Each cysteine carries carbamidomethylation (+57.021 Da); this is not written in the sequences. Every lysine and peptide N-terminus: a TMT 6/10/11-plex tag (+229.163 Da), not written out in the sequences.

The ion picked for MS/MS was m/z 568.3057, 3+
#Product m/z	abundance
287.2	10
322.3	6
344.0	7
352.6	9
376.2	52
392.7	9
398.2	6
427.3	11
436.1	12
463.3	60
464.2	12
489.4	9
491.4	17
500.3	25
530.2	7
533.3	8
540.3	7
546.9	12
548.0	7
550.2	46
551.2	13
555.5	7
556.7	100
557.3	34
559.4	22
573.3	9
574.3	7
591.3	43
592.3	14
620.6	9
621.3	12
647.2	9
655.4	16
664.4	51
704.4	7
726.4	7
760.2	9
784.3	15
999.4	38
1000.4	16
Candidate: DFEYSQLQSK
Assignment confidence: secure
Mass error: -1.6 ppm
Source protein: Myosin-3 (Myh3, P13541)
Measured neutral mass: 1701.895 Da
Order not shown by the fragments: D1-E3
Peak labels:
376.2,y1
463.3,y2
591.3,y3
704.4,y4
621.3,b3
784.3,b4
392.7,b4²⁺
436.1,b5²⁺
999.4,b6
500.3,b6²⁺
556.7,b7²⁺
664.4,b9²⁺
573.3,y3-H2O
427.3,b5-H2O²⁺
491.4,b6-H2O²⁺
655.4,b9-H2O²⁺
533.3,y7-NH3²⁺ or y7-H2O²⁺
592.3,y3 isotope
1000.4,b6 isotope

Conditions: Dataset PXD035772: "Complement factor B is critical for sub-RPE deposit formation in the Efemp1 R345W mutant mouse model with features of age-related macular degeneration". The sample was sourced from Mus musculus. Proteins were digested with trypsin. Spectra were acquired by CID fragmentation; the instrument was Orbitrap Fusion Lumos. Expect fragment mass errors of up to 0.5 m/z.